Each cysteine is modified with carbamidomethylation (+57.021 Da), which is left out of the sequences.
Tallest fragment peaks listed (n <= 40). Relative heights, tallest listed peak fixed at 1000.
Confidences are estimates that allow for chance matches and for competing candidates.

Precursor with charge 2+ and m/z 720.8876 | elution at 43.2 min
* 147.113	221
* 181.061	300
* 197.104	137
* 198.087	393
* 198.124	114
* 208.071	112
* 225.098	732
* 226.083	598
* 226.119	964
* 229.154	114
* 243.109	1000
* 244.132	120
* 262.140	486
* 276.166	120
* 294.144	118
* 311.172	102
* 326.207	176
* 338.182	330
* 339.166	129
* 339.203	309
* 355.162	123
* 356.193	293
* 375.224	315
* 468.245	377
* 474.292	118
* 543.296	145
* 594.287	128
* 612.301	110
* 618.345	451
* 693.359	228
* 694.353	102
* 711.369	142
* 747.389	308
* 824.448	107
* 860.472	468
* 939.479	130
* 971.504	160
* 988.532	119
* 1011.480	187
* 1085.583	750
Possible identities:
- QNLPQLEGSVIDK (confidence 99%)
Mods: none
Error: -0.9 ppm
Matched intensity: 76%
Backbone bonds with an ion: 10 of 12
Peak annotations:
- y1, 147.113
- internal-PQ-CO, 198.124
- b2-H2O, 225.098
- b2-NH3, 226.083
- internal-PQ, 226.119
- b2, 243.109
- y2-H2O, 244.132
- y2, 262.140
- b3-H2O, 338.182
- b3-NH3, 339.166
- internal-LPQ, 339.203
- b3, 356.193
- y3, 375.224
- internal-PQLE, 468.245
- y4, 474.292
- y10^2, 543.296
- internal-PQLEGS, 612.301
- y6, 618.345
- y7, 747.389
- y8, 860.472
- y9-NH3, 971.504
- y9, 988.532
- y10, 1085.583

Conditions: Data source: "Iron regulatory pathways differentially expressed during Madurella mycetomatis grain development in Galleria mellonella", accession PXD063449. The sample comes from Madurella mycetomatis. The sample: strain: MM55; material: mycelia; treatment: iron limitation; time: 7 days; medium: iron-deplete yeast nitrogen base with glucose and glutamine, pH 6.5; extract: SDS lysate, FASP tryptic digest. Proteins were proteolysed with trypsin. Which instrument and fragmentation? Q Exactive and HCD.